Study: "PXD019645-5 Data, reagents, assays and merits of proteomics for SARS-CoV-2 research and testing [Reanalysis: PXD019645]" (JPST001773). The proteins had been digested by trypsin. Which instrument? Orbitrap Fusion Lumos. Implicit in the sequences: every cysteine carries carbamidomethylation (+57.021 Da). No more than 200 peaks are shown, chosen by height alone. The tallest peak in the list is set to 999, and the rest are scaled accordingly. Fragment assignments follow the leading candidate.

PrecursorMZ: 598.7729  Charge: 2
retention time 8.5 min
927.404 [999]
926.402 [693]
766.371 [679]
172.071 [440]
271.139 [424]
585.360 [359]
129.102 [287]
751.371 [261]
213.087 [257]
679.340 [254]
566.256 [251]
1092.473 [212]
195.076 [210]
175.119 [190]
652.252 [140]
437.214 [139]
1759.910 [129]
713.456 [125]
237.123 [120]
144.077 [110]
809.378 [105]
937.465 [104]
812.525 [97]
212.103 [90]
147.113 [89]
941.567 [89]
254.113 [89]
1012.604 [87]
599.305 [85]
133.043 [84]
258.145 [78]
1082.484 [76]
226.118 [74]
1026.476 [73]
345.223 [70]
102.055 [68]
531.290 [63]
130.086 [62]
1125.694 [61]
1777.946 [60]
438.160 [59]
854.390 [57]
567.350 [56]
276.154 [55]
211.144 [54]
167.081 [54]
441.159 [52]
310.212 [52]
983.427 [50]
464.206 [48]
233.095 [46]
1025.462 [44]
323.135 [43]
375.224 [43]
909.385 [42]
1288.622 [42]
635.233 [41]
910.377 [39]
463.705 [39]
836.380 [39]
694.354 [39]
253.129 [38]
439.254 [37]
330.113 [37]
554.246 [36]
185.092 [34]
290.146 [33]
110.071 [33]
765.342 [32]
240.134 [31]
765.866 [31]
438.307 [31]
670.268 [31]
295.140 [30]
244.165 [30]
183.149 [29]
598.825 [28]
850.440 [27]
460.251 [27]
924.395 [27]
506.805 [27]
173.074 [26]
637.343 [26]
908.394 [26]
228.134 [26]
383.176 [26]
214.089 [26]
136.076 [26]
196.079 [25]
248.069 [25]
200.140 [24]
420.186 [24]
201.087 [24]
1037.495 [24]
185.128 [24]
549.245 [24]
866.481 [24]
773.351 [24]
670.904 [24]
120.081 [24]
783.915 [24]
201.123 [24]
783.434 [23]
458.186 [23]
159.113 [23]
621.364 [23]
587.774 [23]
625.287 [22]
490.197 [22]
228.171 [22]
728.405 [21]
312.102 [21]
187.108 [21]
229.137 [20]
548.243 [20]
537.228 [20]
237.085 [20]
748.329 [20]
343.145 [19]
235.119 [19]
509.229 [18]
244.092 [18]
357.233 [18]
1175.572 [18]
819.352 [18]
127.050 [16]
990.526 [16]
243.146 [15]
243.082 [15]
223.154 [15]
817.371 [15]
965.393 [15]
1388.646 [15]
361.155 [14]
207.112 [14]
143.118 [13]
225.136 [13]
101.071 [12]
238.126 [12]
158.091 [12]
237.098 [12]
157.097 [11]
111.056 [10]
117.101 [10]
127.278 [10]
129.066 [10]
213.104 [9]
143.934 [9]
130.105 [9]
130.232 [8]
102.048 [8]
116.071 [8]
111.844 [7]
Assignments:
- imm(E), 102.055
- imm(F), 120.081
- imm(C(cam)), 133.043
- a2, 144.077
- y1-NH3, 158.091
- b2, 172.071
- b2 iso1, 173.074
- y1, 175.119
- a3, 243.146
- b3-H2O, 253.129
- b3-NH3, 254.113
- b3, 271.139
- y2, 290.146
- internal CSL-H2O, 343.145
- internal CSL, 361.155
- y3-NH3, 420.186
- y3, 437.214
- y7²⁺, 463.705
- internal CSLE, 490.197
- y4-H2O, 548.243
- y4, 566.256
- y5, 679.340
- y6, 766.371
- y7-H2O, 908.394
- y7, 926.402
- y8, 1025.462
- y9, 1082.484
Suggested sequence: NGVCSLEFDR (99%)
Precursor mass error: +1.7 ppm
Intensity explained: 36%
Backbone bonds with an ion: 9 of 9
Observed mass: 1195.531 Da
Order taken from the database: none